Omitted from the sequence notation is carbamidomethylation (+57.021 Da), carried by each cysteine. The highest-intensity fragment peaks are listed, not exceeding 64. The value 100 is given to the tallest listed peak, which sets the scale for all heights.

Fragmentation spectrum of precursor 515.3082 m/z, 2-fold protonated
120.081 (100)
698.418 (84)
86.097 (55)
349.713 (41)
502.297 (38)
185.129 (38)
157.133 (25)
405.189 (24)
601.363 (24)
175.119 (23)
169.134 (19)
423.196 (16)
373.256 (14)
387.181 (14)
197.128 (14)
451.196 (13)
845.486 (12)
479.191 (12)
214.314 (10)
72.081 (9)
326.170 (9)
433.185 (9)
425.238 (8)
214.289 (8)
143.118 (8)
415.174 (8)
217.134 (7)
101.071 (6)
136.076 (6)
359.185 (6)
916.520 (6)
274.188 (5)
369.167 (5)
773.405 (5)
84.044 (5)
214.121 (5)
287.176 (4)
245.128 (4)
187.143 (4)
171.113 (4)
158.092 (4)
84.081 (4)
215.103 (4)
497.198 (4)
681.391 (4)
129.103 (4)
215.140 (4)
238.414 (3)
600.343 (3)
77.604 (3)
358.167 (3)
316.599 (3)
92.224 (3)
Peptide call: LAFPVEVVR
Chance of being right: 99%
Competing matches: none found
Error: -0.0 ppm
Explained intensity: 73%
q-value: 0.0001
Observed mass: 1028.602 Da
Fragment assignments: 175.119 [y1]; 274.188 [y2]; 373.256 [y3]; 502.297 [y4]; 601.363 [y5]; 698.418 [y6]; 349.713 [y6^2+]; 845.486 [y7]; 916.520 [y8]; 185.129 [b2]; 158.092 [y1-NH3]; 681.391 [y6-NH3]; 157.133 [a2]; 169.134 [int PV-CO]; 197.128 [int PV]; 217.134 [int FP-CO]; 245.128 [int FP]; 326.170 [int PVE]; 425.238 [int PVEV]; 72.081 [V immonium]; 84.044 [E-H2O immonium]; 86.097 [L/I immonium]; 120.081 [F immonium]

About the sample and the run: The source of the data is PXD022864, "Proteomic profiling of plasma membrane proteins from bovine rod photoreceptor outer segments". Organisms in this study: Bos taurus and Mus musculus. Experimental condition: material: retina serial section; section number: 3. Protease: trypsin. How were the spectra acquired? On Q Exactive HF, using HCD.